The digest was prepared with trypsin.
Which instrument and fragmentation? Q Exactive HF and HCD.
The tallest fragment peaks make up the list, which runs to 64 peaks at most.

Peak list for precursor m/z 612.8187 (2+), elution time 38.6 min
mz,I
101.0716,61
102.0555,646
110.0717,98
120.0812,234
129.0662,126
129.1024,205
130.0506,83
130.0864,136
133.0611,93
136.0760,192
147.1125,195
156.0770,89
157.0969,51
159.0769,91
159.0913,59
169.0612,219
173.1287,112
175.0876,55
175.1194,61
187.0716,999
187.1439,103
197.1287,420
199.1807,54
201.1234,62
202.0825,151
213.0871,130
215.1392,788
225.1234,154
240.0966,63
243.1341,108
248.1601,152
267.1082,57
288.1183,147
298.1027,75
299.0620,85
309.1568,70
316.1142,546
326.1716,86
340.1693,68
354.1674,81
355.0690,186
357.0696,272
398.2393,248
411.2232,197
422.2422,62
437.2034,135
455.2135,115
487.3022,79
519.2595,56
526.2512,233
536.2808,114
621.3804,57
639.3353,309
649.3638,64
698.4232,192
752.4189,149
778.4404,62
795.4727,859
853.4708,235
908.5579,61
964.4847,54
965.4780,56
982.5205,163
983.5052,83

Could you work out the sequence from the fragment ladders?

Neutral mass 1223.623 Da (precursor m/z 612.8187, 2+).

y series | from C-terminus | start H2O + H+ (19.018):
y1 147.1125: +128.0947 = K
y2 248.1601: +101.0476 = T
y3 411.2232: +163.0631 = Y
y4 526.2512: +115.0280 = D
y5 639.3353: +113.0841 = L/I
y6 752.4189: +113.0836 = L/I
y7 853.4708: +101.0519 = T
y8 982.5205: +129.0497 = E
Step from the last y ion to MH+: 242.11 = a mass that would fit E + L/I, or N + Q

What the steps support is <242.11>ETLLDYTK; they leave the rest open. Read L as L or I.

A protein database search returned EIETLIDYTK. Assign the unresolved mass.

Gap 242.11 -> EI (242.127)
Calculated mass 1223.629 Da; observed 1223.623 Da.

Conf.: 0.99
Fragment ions:
102.0555  a1
129.1024  y1-H2O
130.0864  y1-NH3
136.0760  imm Y
147.1125  y1
215.1392  a2
225.1234  b2-H2O
243.1341  b2
248.1601  y2
354.1674  b3-H2O
411.2232  y3
455.2135  b4-H2O
526.2512  y4
639.3353  y5
752.4189  y6
853.4708  y7
964.4847  y8-H2O
965.4780  y8-NH3
982.5205  y8